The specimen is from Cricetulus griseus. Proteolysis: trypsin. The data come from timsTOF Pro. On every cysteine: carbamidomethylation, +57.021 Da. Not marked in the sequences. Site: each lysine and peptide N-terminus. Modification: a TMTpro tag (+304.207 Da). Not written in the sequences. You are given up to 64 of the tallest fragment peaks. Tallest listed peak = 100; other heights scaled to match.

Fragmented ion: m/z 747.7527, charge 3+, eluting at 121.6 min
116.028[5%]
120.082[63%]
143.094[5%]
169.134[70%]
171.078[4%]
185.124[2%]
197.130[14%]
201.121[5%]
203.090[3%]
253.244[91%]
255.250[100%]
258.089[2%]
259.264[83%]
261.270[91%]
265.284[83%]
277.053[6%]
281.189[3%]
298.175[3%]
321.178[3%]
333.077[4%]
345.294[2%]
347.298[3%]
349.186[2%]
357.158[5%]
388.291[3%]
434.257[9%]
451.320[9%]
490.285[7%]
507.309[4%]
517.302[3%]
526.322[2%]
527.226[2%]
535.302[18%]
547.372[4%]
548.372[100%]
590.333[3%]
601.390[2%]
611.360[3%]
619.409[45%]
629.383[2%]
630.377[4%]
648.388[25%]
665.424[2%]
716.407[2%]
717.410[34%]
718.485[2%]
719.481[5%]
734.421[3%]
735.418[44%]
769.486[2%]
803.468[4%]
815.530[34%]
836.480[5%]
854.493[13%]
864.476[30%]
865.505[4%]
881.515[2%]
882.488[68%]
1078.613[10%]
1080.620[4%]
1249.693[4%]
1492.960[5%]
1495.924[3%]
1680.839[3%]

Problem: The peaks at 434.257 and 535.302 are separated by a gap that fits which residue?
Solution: Between the peaks lies a gap of 101.045, matching threonine (T), for which the residue mass is 101.048.

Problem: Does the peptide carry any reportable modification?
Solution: No, there is none to report.

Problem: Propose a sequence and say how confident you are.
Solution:
  ETISFPVTSCPVAPK (prob. 99%)

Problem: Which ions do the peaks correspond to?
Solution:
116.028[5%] [?]
120.082[63%] [immonium F]
143.094[5%] [?]
169.134[70%] [internal PV-CO]
171.078[4%] [?]
185.124[2%] [?]
197.130[14%] [internal PV]
201.121[5%] [internal IS]
203.090[3%] [?]
253.244[91%] [?]
255.250[100%] [?]
258.089[2%] [internal CP]
259.264[83%] [?]
261.270[91%] [?]
265.284[83%] [?]
277.053[6%] [?]
281.189[3%] [?]
298.175[3%] [internal PVT]
321.178[3%] [?]
333.077[4%] [?]
345.294[2%] [?]
347.298[3%] [?]
349.186[2%] [?]
357.158[5%] [internal CPV]
388.291[3%] [?]
434.257[9%] [b(1)]
451.320[9%] [y(1)]
490.285[7%] [?]
507.309[4%] [a(2)]
517.302[3%] [?]
526.322[2%] [?]
527.226[2%] [?]
535.302[18%] [b(2)]
547.372[4%] [?]
548.372[100%] [y(2)]
590.333[3%] [?]
601.390[2%] [?]
611.360[3%] [?]
619.409[45%] [y(3)]
629.383[2%] [?]
630.377[4%] [b(3)-H2O]
648.388[25%] [b(3)]
665.424[2%] [?]
716.407[2%] [?]
717.410[34%] [b(4)-H2O]
718.485[2%] [?]
719.481[5%] [?]
734.421[3%] [?]
735.418[44%] [b(4)]
769.486[2%] [?]
803.468[4%] [?]
815.530[34%] [y(5)]
836.480[5%] [?]
854.493[13%] [a(5)]
864.476[30%] [b(5)-H2O]
865.505[4%] [?]
881.515[2%] [?]
882.488[68%] [b(5)]
1078.613[10%] [b(7)]
1080.620[4%] [?]
1249.693[4%] [?]
1492.960[5%] [?]
1495.924[3%] [?]
1680.839[3%] [?]